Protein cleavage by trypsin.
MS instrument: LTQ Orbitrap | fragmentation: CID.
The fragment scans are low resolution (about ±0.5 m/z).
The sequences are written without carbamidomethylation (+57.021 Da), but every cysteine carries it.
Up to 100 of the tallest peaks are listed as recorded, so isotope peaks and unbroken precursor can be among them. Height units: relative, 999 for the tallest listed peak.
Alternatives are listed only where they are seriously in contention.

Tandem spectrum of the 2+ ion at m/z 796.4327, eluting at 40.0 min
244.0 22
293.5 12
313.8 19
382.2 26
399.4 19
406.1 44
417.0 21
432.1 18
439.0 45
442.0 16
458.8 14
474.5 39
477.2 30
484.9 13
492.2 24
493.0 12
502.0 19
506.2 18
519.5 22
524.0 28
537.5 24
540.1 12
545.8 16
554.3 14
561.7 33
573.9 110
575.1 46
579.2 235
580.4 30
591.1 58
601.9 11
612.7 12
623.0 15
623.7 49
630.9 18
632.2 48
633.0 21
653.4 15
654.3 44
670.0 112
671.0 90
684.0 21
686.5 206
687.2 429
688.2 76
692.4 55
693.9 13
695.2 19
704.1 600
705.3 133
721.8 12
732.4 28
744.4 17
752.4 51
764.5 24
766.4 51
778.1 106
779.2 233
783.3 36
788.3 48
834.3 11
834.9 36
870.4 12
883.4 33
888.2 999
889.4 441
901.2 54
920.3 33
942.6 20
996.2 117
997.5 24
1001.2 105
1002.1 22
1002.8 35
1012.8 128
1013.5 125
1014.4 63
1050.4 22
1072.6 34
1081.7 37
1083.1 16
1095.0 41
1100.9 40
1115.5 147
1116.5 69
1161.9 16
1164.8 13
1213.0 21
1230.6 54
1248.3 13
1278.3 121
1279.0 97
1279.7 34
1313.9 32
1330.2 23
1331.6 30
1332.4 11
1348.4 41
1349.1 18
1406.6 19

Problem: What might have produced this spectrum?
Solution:
- ANQYNIPVISFTPK 99%

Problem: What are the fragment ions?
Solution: {"888.2": "y8", "704.1": "b6", "889.4": "y8 isotope", "687.2": "b6-NH3", "579.2": "y5", "1115.5": "y10", "705.3": "b6 isotope", "1013.5": "b9", "1278.3": "y11", "996.2": "b9-NH3", "573.9": "b5-NH3", "1001.2": "y9", "688.2": "b6-NH3 isotope", "1116.5": "y10 isotope", "1014.4": "b9 isotope", "591.1": "b5", "692.4": "y6", "1230.6": "b11-NH3", "575.1": "b5-NH3 isotope", "1348.4": "b12", "783.3": "b7-H2O", "883.4": "b8-NH3", "1331.6": "b12-NH3", "492.2": "y4", "244.0": "y2", "1002.1": "y9 isotope", "1332.4": "b12-NH3 isotope"}

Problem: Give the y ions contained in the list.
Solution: y2, y4, y5, y6, y8, y9, y10 and y11.

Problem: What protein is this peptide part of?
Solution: Phosphoribosylglycinamide formyltransferase (purN, A0A2T5IIH3), residues 46 to 59.

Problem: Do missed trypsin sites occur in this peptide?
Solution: None present.

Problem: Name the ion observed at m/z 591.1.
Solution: The ion b5 gives the peak at m/z 591.1; it corresponds to the first 5 residues (ANQYN), charge 1+.